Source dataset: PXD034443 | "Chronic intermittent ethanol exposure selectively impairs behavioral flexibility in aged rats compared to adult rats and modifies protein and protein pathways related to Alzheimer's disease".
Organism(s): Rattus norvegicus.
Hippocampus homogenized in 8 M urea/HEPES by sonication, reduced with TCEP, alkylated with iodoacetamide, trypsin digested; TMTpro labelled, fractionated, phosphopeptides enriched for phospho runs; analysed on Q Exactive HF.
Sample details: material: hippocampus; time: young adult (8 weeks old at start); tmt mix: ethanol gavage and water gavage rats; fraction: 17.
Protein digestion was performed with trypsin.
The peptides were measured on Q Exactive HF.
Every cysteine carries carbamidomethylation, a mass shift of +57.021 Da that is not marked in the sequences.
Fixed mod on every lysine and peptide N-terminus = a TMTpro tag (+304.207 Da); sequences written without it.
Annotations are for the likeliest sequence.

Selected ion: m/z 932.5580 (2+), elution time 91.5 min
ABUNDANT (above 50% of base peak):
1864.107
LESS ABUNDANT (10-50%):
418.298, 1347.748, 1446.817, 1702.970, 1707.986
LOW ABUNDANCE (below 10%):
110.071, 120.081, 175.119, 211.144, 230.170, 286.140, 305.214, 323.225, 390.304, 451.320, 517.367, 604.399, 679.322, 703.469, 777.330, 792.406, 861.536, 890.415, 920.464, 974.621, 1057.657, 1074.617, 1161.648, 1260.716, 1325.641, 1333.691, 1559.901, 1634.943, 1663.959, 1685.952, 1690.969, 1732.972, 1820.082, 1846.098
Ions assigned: y1 +R 175.12; y10 1074.62; y11 +S 1161.65; y12 +V 1260.72; y13 +S 1347.75; y14 +V 1446.82; b1 +L 418.30; b2 +V 517.37; b3 +S 604.40; b4 +V 703.47; b6 +SA 861.54; b7 +L 974.62; b8-H2O 1057.66; a1 390.30; p 1864.11; intact tag 305.21
Proposed peptide: LVSVSALTLATETVR [99%]
Monoisotopic mass: 1863.1002 Da
Matched intensity: 55%
Cleavages seen: 8 of 14
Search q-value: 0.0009
Termini: one end was not made by the enzyme